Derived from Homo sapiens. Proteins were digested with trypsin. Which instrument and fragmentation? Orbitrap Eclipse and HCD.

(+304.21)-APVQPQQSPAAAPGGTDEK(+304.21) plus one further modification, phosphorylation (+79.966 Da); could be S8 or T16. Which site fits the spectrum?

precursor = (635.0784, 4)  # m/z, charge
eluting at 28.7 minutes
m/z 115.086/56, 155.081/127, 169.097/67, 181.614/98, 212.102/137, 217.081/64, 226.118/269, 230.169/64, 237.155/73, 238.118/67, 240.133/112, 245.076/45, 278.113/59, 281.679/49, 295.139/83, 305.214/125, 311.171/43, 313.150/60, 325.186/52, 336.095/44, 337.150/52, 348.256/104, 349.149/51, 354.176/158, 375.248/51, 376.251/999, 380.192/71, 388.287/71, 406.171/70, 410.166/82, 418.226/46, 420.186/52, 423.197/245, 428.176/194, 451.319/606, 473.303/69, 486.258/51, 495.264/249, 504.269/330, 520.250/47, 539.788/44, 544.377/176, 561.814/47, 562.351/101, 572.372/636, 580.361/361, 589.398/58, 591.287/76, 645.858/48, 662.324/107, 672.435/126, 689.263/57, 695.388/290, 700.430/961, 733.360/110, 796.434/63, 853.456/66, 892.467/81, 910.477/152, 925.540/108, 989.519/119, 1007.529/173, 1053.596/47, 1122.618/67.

The position is S8, as in (+304.21)-APVQPQQS(+79.97)PAAAPGGTDEK(+304.21). On the basis of y7²⁺ at 504.269, y6 at 910.477 and y7 at 1007.529, the site that fits is S8, not T16.

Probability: 99%
Annotation: b1 at 376.251 | b4 at 700.430 | b3 at 572.372 | y1 at 451.319 | y2 at 580.361 | y7²⁺ at 504.269 | y3 at 695.388 | int(QP) at 226.118 | y7-H2O²⁺ at 495.264 | int(PGGTD) at 428.176 | a3 at 544.377 | y7 at 1007.529 | int(QPQ) at 354.176 | y6 at 910.477 | int(PGG) at 212.102 | int(PG) at 155.081 | a4 at 672.435 | cleaved tag at 305.214 | y7-H2O at 989.519 | int(PAA) at 240.133 | b6 at 925.540 | a1 at 348.256 | y2-H2O at 562.351 | y6-H2O at 892.467 | b2 at 473.303 | b8-H3PO4 at 1122.618 | int(PA) at 169.097 | y5 at 853.456 | int(TD) at 217.081 | y4 at 796.434 | int(PGGT) at 313.150 | int(PQQS(+79.97)PA) at 689.263 | int(PVQ) at 325.186 | y2-H2O²⁺ at 281.679 | b7 at 1053.596 | y5-H2O²⁺ at 418.226 | int(DE) at 245.076 | int(S(+79.97)PA) at 336.095 | y8²⁺ at 539.788 | int(PAAA) at 311.171